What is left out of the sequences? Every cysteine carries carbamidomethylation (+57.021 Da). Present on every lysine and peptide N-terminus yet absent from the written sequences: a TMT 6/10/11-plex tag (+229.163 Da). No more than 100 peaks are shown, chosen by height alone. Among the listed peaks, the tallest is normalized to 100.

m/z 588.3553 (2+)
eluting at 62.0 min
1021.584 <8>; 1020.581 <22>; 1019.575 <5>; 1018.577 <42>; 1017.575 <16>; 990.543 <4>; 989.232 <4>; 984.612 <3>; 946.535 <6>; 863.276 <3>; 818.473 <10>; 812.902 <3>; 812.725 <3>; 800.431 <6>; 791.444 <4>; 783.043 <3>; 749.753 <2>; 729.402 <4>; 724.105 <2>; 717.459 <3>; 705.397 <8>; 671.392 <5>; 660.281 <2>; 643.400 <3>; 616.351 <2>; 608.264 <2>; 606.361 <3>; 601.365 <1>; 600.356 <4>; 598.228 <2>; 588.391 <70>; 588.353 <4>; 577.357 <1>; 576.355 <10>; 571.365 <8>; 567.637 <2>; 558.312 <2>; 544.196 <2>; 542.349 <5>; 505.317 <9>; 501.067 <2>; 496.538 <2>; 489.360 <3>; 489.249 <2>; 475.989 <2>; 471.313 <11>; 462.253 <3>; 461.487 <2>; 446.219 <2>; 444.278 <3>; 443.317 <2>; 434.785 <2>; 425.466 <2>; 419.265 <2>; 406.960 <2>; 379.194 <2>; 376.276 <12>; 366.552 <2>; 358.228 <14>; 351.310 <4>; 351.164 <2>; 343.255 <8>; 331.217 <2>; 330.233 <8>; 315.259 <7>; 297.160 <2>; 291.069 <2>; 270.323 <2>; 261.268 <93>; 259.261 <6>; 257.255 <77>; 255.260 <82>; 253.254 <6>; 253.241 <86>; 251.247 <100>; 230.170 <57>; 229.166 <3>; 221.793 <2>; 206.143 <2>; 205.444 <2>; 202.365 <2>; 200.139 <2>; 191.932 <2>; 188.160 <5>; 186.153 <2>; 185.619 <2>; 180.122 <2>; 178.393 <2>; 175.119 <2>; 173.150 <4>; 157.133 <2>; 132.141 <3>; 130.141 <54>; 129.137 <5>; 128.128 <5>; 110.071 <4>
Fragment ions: 128.13 tag reporter, 129.14 tag reporter, 130.14 tag reporter, 230.17 tag ion, 330.23 a2, 358.23 b2, 376.28 y1, 443.32 a3, 471.31 b3, 505.32 y2, 542.35 b4, 588.35 precursor^2, 616.35 y3-H2O, 643.40 a5, 671.39 b5, 705.40 y4, 800.43 b6, 818.47 y5
Peptide candidates:
1. AGLAEEK [highly likely, 85%]
Elemental formula: C46[13C]8H92N10[15N]2O16
Calculated monoisotopic mass: 1174.6963 Da
Error: -0.2 ppm
Cleavages seen: 5 of 6
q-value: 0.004
Protein's organism: Mytilus galloprovincialis
Measured neutral mass: 1174.696 Da

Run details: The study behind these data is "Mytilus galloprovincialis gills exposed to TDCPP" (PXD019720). Origin (species): Mytilus galloprovincialis. Recorded for this sample: run type: fraction series; material: gills; mixed conditions: control, solvent control (acetone) and TDCPP 10 µg/L at 7 and 28 days; extract: high pH reversed-phase peptide fraction; fraction: fraction 3. The protease here was trypsin. Spectra were acquired on LTQ Orbitrap Elite.